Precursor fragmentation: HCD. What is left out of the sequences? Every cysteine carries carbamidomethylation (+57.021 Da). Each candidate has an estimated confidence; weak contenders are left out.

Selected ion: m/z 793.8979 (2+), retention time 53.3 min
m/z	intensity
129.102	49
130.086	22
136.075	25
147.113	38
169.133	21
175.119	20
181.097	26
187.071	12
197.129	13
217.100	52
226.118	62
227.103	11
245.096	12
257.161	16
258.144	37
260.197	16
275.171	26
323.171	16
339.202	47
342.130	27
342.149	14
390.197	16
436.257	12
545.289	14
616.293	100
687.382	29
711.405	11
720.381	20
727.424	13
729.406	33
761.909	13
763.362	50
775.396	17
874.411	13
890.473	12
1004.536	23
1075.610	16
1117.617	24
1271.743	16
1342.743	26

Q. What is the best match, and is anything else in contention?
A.
1. M(ox)PPQIIQFPEDQK 99%

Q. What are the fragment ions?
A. 129.102 = y1-H2O | 130.086 = y1-NH3 | 147.113 = y1 | 181.097 = b2-CH4SO | 217.100 = a2 | 245.096 = b2 | 257.161 = y2-H2O | 258.144 = y2-NH3 | 275.171 = y2 | 323.171 = PPQ internal | 339.202 = PQI internal | 342.130 = PED internal | 342.149 = b3 | 390.197 = y3 | 436.257 = PPQI internal | 616.293 = y5 | 720.381 = y12^2 | 763.362 = y6

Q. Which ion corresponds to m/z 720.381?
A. The peak at m/z 720.381 is the ion y12^2, which here means the last 12 residues (PPQIIQFPEDQK), charge 2+.

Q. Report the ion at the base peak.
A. m/z 616.293, ion y5, the last 5 residues (PEDQK), charge 1+.

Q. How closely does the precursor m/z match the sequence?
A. m/z (calc) = 793.8978; error = +0.1 ppm.